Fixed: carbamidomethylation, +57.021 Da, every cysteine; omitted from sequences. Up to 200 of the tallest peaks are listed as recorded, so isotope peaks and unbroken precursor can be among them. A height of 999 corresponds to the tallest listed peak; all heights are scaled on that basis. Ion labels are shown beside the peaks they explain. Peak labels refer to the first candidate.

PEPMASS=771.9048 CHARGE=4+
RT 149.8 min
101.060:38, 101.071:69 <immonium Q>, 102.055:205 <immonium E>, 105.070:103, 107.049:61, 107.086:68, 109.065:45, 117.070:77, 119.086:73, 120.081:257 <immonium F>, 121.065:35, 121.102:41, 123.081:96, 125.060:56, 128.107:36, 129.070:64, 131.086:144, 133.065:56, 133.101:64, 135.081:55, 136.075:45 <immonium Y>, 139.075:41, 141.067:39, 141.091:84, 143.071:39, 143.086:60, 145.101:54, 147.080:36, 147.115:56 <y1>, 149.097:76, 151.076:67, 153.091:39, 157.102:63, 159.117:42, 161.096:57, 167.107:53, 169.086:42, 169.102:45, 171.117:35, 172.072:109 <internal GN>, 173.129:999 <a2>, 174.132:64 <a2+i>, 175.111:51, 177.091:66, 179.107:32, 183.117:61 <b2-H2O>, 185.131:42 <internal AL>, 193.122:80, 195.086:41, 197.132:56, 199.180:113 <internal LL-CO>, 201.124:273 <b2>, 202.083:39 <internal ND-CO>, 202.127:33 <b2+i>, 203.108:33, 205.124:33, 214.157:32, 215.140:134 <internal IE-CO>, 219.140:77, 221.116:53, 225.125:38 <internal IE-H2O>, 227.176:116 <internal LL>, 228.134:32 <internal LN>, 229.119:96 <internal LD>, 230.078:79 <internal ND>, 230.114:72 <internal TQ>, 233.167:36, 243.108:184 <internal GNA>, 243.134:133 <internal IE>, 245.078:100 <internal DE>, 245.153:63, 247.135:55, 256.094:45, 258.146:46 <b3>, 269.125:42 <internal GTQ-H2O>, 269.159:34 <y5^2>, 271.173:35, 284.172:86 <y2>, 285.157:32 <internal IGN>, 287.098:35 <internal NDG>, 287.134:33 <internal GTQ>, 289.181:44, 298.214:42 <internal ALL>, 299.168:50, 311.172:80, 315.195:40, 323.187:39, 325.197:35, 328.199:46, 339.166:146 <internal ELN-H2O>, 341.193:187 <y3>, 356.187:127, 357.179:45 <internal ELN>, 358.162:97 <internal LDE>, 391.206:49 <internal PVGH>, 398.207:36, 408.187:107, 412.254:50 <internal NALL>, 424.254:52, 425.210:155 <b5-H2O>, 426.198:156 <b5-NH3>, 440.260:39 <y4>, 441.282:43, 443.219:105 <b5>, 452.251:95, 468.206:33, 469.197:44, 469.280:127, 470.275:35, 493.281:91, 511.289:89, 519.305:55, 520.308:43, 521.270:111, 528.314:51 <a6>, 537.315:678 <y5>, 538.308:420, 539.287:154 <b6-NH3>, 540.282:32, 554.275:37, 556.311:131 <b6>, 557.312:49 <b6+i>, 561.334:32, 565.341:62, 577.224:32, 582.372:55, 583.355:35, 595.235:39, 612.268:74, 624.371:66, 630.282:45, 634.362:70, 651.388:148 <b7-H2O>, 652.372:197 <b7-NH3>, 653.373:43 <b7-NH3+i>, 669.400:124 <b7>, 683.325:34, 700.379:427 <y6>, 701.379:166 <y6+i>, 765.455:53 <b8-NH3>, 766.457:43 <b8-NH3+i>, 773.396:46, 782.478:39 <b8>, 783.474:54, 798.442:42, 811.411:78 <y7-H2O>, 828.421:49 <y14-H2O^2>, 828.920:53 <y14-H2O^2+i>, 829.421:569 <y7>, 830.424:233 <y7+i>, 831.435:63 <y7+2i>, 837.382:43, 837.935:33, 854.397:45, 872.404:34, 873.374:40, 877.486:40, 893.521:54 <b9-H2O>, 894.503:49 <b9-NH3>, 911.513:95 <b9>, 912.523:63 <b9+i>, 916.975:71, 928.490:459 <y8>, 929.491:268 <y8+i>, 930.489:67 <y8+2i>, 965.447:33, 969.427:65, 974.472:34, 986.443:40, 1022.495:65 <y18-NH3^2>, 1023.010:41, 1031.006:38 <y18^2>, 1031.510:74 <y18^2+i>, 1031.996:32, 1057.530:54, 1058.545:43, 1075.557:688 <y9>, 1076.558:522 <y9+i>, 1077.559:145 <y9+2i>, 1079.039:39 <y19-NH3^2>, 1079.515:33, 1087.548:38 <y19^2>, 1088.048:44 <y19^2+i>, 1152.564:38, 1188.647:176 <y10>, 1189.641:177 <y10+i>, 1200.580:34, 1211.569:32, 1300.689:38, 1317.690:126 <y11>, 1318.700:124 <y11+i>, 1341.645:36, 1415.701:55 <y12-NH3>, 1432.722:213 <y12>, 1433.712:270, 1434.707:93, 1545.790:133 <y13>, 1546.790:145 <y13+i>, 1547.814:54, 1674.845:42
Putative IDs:
- SIGNALLIELNDGTQLDEIFVEYPVGHK	very high
Calculated monoisotopic mass: 3083.5815 Da
Explained intensity: 64%
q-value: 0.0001
Species: Saccharomyces cerevisiae
Observed mass: 3083.590 Da
Residues the ladder does not order: S1-I2, N4-A5, N11-Q15

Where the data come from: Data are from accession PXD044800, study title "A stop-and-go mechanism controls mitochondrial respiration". This one is from Saccharomyces cerevisiae. Recorded for this sample: material: mitochondria. enzyme=trypsin. The measurements were made on Orbitrap Exploris 480.